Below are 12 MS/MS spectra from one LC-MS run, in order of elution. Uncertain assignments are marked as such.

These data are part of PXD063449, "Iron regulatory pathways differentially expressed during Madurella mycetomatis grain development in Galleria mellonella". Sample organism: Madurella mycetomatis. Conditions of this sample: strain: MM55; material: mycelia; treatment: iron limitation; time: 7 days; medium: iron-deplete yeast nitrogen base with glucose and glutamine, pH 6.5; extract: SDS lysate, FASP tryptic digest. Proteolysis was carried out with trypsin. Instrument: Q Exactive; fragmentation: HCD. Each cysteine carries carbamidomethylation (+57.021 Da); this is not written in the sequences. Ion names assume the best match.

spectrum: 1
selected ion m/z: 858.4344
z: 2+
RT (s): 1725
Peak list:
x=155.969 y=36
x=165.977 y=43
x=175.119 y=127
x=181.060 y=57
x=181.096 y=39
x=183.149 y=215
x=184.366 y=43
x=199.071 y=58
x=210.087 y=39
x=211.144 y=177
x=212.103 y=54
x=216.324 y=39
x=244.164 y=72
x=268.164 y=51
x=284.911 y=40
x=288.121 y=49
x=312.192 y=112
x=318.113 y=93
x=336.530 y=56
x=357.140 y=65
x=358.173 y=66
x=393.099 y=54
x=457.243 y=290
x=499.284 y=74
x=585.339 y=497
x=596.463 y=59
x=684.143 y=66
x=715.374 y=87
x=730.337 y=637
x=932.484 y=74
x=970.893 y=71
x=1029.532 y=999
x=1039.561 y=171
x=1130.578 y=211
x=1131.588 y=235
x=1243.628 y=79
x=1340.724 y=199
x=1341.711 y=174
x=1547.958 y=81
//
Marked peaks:
175.119	y1
932.484	y9
1029.532	y10
1130.578	y11
1340.724	y13
199.071	b2-H2O
357.140	b4-H2O
312.192	TPL internal
1131.588	y11 iso1
Assignment: ESGTPLTPTTPNSAVSR as its M+1 isotope (90%)
Calculated monoisotopic mass: 1713.8533 Da

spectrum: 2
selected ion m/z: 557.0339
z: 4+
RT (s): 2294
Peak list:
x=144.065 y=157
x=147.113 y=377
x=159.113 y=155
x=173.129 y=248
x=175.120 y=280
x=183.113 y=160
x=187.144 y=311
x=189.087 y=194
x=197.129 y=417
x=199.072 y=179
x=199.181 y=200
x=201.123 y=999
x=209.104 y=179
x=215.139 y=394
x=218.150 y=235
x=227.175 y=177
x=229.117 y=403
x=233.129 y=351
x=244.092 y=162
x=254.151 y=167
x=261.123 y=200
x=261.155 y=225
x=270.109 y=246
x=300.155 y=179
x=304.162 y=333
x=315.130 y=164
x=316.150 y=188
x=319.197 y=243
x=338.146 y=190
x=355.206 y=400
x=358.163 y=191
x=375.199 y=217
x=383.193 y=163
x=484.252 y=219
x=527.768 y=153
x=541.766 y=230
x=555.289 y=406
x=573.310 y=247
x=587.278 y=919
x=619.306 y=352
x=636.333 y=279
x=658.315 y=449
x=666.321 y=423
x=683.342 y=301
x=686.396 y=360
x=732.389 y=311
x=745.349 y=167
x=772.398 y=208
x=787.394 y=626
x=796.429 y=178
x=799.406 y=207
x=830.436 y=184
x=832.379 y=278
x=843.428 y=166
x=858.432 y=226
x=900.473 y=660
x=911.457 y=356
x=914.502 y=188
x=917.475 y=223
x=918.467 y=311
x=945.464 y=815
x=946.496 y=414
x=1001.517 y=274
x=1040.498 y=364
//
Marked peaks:
147.113	y1
218.150	y2
355.206	y3
484.252	y4
555.289	y5
683.342	y6
796.429	y7
911.457	y8
1040.498	y9
229.117	b2
300.155	b3
666.321	y6-NH3
918.467	y17-H2O²⁺
201.123	a2
316.150	VDT internal
338.146	AEH internal
358.163	LED internal
Assignment: VEAAKGEVDTALEDLQAEHAK as its M+1 isotope (99%)
Calculated monoisotopic mass: 2223.1019 Da

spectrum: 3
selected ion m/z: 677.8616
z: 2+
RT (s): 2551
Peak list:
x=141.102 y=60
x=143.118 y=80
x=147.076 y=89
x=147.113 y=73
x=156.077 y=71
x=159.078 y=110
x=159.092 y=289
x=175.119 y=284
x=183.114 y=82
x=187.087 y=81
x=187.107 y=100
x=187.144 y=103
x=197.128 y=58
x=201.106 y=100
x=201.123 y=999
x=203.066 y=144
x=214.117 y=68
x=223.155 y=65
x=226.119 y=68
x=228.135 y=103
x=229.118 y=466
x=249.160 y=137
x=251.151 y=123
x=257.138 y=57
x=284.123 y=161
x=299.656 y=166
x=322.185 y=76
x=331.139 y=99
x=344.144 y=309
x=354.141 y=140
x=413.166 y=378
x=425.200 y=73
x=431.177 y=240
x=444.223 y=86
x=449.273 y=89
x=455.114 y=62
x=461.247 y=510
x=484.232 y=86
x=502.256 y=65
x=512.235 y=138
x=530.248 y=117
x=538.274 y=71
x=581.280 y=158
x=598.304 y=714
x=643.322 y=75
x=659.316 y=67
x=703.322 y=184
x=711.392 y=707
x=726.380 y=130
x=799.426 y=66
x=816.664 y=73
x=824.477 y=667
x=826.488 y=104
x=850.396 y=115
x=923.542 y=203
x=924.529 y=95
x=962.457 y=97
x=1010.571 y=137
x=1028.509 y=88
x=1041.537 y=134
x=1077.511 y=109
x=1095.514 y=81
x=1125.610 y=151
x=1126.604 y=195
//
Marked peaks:
175.119	y1
461.247	y5
598.304	y6
299.656	y6²⁺
711.392	y7
824.477	y8
923.542	y9
1010.571	y10
1125.610	y11
229.118	b2
344.144	b3
431.177	b4
530.248	b5
643.322	b6
444.223	y5-NH3
581.280	y6-NH3
413.166	b4-H2O
512.235	b5-H2O
201.123	a2
187.107	SV internal
203.066	DS internal
223.155	LH-CO internal
251.151	LH internal
1126.604	y11 iso1
Assignment: DLDSVILHGGATR as its M+1 isotope (99%)
Calculated monoisotopic mass: 1352.7048 Da

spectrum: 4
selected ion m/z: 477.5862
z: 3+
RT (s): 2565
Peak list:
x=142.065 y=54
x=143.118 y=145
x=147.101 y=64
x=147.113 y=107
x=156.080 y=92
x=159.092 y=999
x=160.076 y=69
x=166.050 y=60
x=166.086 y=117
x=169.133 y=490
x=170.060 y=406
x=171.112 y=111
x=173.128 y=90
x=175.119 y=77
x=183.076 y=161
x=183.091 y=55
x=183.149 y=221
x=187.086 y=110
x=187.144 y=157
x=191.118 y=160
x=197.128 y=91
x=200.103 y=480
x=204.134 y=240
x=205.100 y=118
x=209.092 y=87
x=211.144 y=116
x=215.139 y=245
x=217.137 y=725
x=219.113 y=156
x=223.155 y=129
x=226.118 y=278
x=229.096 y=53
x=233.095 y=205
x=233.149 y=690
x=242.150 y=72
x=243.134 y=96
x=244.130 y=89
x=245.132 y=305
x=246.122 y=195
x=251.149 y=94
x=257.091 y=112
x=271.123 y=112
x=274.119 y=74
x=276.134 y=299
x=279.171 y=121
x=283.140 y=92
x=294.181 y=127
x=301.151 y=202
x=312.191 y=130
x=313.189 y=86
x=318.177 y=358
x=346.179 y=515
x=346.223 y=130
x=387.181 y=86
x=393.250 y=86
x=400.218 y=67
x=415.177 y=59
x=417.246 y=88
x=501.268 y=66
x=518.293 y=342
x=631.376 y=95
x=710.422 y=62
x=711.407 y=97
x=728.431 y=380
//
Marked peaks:
147.113	y1
204.134	y2
318.177	y3
417.246	y4
518.293	y5
631.376	y6
728.431	y7
274.119	b2
301.151	y3-NH3
400.218	y4-NH3
501.268	y5-NH3
710.422	y7-H2O
711.407	y7-NH3
246.122	a2
294.181	PIT-H2O internal
312.191	PIT internal
159.092	imm. W
Assignment: WSWDKPITVNGK (99%)
Calculated monoisotopic mass: 1429.7354 Da

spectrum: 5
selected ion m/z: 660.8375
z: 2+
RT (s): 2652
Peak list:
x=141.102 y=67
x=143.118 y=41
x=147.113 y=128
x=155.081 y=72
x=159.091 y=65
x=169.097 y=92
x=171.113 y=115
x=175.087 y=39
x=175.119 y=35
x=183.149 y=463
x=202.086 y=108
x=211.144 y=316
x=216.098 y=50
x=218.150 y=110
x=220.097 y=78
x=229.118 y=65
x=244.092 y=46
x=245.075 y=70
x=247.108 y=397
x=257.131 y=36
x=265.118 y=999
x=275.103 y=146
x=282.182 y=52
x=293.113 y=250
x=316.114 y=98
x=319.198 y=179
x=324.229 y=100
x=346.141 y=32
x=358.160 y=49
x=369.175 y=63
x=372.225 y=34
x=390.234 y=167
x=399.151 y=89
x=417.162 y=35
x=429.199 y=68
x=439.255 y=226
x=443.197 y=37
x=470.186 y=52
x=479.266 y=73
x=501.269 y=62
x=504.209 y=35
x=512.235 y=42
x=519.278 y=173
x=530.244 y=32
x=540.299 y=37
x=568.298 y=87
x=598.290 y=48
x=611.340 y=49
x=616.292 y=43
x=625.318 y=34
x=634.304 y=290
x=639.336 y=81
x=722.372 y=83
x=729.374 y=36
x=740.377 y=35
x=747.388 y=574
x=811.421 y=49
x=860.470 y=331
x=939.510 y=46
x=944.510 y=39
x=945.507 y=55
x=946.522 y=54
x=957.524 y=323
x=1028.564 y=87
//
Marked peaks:
147.113	y1
218.150	y2
319.198	y3
390.234	y4
519.278	y5
634.304	y6
747.388	y7
860.470	y8
957.524	y9
479.266	y9²⁺
1028.564	y10
293.113	b2
372.225	y4-H2O
501.269	y5-H2O
616.292	y6-H2O
729.374	y7-H2O
939.510	y9-H2O
275.103	b2-H2O
346.141	b3-H2O
443.197	b4-H2O
265.118	a2
141.102	AP-CO internal
169.097	AP internal
183.149	PL-CO internal
211.144	PL internal
229.118	LD internal
245.075	DE internal
282.182	APL internal
316.114	DEA internal
324.229	PLL internal
358.160	LDE internal
417.162	DEAT internal
429.199	LDEA internal
439.255	PLLD internal
568.298	PLLDE internal
639.336	PLLDEA internal
Assignment: EYAPLLDEATAK (99%)
Calculated monoisotopic mass: 1319.6609 Da

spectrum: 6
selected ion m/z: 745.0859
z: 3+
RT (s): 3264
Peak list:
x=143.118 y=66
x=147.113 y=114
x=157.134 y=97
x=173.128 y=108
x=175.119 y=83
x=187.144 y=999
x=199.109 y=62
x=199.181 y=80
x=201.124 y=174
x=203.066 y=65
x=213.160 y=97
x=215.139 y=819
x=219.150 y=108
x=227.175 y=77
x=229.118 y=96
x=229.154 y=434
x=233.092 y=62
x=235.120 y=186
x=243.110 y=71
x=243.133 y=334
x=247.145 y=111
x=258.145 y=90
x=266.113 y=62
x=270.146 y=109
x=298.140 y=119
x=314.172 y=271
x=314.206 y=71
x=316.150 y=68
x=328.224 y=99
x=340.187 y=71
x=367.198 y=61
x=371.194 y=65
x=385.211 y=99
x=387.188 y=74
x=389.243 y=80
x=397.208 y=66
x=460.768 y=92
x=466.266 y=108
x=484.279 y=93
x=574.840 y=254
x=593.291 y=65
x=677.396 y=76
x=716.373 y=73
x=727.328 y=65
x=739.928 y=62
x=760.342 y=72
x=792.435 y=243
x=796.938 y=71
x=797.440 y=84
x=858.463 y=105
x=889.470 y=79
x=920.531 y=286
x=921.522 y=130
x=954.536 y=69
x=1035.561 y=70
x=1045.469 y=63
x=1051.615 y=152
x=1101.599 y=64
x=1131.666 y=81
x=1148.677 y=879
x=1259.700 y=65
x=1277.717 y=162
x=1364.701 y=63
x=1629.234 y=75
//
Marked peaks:
229.154	y2
1051.615	y9
1148.677	y10
574.840	y10²⁺
1277.717	y11
796.938	y14²⁺
215.139	b2
328.224	b3
1131.666	y10-NH3
1259.700	y11-H2O
187.144	a2
173.128	SI-CO internal
199.109	PT internal
199.181	LL-CO internal
201.124	SI internal
203.066	DS internal
227.175	LL internal
229.118	ID internal
243.133	LE internal
298.140	IDS-H2O internal
314.172	LEA internal
316.150	IDS internal
340.187	IEP internal
387.188	AIDS internal
797.440	y14²⁺ iso1
Assignment: TLLEAIDSIEPPKRPTDKPL (90%)
Calculated monoisotopic mass: 2232.2365 Da

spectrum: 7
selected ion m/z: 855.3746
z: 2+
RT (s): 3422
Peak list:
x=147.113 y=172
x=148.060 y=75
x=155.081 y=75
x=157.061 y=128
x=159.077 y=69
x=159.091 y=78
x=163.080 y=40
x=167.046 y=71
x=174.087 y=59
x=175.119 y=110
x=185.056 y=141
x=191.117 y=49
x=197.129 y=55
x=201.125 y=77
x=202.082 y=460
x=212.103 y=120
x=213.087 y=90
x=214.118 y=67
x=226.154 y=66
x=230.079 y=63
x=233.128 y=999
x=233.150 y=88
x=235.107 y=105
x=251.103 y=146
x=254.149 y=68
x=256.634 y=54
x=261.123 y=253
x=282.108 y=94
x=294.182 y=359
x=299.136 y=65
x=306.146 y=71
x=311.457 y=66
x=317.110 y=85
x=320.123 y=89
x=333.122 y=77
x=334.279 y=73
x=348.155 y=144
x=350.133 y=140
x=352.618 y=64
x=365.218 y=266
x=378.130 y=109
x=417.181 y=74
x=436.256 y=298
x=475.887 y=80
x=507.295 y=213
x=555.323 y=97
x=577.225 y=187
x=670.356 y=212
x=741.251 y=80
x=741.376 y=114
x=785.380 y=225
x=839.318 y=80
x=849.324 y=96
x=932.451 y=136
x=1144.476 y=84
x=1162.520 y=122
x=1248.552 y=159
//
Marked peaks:
147.113	y1
294.182	y2
365.218	y3
436.256	y4
507.295	y5
670.356	y6
785.380	y7
932.451	y8
1248.552	y11
202.082	b2
299.136	b3
185.056	b2-NH3
282.108	b3-NH3
174.087	a2
214.118	AAA internal
306.146	YAA internal
317.110	SND internal
348.155	PYS internal
350.133	DYA internal
378.130	DFD internal
577.225	PYSND internal
Assignment: SNPYSNDFDYAAAFK (99%)
Calculated monoisotopic mass: 1708.7369 Da

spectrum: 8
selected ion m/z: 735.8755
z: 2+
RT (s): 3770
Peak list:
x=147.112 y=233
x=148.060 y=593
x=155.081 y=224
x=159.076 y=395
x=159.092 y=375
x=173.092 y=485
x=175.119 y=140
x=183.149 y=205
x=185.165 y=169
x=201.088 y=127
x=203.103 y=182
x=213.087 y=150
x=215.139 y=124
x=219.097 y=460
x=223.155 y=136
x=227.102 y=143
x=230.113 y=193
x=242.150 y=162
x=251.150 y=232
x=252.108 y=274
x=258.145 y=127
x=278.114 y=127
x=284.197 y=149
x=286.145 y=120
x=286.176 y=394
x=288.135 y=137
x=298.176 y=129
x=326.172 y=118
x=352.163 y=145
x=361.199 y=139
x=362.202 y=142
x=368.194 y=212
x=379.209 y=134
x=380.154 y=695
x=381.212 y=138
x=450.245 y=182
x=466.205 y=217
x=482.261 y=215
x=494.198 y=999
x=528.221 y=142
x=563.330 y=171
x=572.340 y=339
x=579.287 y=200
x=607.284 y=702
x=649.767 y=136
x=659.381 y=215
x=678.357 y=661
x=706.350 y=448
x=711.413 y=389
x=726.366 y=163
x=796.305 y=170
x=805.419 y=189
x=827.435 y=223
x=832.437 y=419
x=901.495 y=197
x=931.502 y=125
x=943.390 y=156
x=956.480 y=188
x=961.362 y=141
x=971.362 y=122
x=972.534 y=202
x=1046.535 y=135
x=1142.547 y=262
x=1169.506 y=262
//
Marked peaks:
251.150	b2
379.209	b3
450.245	b4
563.330	b5
678.357	b6
832.437	b8
931.502	b9
361.199	b3-H2O
223.155	a2
Assignment: HLQALDPGVNYLM (80%)

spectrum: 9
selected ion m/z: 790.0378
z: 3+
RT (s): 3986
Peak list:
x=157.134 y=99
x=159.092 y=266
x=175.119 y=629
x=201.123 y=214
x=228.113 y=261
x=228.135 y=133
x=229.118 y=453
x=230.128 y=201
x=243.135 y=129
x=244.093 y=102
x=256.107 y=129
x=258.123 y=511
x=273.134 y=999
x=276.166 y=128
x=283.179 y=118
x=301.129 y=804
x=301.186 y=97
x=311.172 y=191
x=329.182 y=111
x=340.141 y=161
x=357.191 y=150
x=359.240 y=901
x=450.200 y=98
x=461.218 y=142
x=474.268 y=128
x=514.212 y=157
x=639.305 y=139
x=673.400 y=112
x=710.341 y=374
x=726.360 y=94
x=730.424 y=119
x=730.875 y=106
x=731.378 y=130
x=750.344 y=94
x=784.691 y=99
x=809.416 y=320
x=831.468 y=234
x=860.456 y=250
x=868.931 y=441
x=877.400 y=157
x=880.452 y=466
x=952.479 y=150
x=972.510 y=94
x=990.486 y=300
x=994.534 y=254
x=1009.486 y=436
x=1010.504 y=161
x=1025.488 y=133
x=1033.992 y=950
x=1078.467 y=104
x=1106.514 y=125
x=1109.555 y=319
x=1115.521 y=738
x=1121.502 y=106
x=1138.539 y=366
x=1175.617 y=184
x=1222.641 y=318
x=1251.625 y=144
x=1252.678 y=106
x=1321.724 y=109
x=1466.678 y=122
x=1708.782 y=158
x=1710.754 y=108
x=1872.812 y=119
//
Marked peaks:
175.119	y1
359.240	y3
474.268	y4
860.456	y7
1175.617	y10
730.875	y12²⁺
868.931	y14²⁺
990.486	y17²⁺
1033.992	y18²⁺
1115.521	y19²⁺
301.129	b2
1025.488	y18-NH3²⁺
1106.514	y19-H2O²⁺
273.134	a2
201.123	VE-CO internal
229.118	VE internal
244.093	GAD internal
159.092	imm. W
731.378	y12²⁺ iso1
Assignment: HYSGADFERESVESWIDAIR as its M+1 isotope (99%)
Calculated monoisotopic mass: 2366.0927 Da

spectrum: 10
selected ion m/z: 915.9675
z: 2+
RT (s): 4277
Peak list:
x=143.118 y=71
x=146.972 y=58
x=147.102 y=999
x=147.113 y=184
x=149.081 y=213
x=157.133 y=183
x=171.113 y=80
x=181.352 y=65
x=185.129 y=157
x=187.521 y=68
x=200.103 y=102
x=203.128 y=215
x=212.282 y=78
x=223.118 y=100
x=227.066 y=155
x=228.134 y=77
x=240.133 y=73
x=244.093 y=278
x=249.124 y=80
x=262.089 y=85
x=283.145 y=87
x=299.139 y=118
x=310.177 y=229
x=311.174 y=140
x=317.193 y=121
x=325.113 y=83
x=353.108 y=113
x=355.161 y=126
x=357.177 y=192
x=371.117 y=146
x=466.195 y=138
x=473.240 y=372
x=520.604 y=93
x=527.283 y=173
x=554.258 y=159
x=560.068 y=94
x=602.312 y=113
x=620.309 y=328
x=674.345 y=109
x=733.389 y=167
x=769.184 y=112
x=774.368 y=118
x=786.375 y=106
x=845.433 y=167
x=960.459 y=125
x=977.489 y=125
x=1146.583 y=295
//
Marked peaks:
147.113	y1
310.177	y2
473.240	y3
620.309	y4
733.389	y5
1146.583	y9
185.129	b2
554.258	b6-H2O
157.133	a2
357.177	ENL internal
Assignment: LAQDGSIAVENLFYYK (90%)
Calculated monoisotopic mass: 1829.9200 Da

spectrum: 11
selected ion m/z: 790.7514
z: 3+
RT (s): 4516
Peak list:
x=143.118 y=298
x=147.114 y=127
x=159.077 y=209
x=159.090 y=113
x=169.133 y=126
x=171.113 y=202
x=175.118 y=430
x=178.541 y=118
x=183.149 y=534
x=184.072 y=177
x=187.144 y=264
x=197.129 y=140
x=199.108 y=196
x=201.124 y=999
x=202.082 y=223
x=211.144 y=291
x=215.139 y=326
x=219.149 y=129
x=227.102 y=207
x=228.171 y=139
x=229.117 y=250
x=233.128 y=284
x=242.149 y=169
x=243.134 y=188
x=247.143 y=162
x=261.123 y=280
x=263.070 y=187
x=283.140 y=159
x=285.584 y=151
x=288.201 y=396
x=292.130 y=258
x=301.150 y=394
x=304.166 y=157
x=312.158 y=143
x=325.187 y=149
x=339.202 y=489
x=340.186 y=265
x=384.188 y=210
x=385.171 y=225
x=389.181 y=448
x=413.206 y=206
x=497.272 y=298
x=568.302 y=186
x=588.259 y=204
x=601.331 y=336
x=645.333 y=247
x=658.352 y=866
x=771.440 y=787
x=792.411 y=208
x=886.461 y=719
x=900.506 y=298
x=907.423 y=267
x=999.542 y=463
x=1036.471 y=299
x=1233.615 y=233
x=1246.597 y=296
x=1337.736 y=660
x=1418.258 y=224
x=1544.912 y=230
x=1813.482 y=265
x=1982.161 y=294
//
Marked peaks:
175.118	y1
288.201	y2
601.331	y5
658.352	y6
771.440	y7
886.461	y8
999.542	y9
1337.736	y12
202.082	b2
301.150	b3
184.072	b2-H2O
283.140	b3-H2O
384.188	b4-H2O
385.171	b4-NH3
497.272	b5-H2O
339.202	QPL internal
340.186	LEP internal
389.181	PYQ internal
Assignment: NSVTLEPYQPLQLDIGSPEIR as its M+1 isotope (99%)
Calculated monoisotopic mass: 2368.2274 Da

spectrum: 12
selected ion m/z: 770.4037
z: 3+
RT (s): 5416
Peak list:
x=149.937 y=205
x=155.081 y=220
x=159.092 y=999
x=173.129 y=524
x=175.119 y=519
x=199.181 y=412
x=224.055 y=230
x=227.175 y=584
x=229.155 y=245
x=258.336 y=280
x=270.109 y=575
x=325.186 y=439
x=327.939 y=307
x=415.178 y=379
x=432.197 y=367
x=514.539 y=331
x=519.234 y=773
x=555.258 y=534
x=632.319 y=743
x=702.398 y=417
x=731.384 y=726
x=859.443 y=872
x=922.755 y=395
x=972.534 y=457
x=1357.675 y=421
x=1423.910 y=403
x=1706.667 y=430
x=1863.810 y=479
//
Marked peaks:
175.119	y1
432.197	y3
519.234	y4
632.319	y5
731.384	y6
859.443	y7
972.534	y8
227.175	b2
415.178	y3-NH3
199.181	a2
155.081	PG internal
270.109	PGD internal
325.186	PGAV internal
555.258	PGDVW internal
159.092	imm. W
Assignment: LIETPGAVPGDVWLQVLSPCR as its M+2 isotope (90%)
Calculated monoisotopic mass: 2306.2093 Da